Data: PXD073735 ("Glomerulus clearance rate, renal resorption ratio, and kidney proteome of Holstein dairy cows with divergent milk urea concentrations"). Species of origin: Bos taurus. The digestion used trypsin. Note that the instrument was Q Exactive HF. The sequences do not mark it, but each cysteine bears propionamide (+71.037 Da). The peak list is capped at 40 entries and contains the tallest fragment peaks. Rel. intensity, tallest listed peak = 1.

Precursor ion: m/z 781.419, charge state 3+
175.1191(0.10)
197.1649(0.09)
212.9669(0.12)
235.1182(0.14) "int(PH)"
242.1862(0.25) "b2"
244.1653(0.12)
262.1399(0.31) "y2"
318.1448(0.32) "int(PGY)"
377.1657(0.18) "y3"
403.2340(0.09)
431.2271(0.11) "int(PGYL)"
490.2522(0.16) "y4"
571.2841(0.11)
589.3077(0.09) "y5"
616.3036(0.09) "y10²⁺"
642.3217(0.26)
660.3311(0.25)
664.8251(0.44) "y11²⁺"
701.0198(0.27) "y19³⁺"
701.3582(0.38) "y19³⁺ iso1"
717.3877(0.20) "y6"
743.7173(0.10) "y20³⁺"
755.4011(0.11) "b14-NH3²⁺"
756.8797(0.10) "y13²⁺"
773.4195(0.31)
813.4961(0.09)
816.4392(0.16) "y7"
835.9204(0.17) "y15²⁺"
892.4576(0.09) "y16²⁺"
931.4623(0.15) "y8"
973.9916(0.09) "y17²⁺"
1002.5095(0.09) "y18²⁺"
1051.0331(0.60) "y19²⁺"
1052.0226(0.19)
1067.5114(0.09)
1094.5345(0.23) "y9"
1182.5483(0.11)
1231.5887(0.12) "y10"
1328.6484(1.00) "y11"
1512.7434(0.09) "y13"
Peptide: IKPGYLGTAIPHYDVQVIDDK
Estimated probability: 0.99
Modifications: none | Molecular formula: C108H168N26O32 | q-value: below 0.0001 | Organism: Bos taurus | Order taken from the database: G7-T8, A9-I10, D20-K21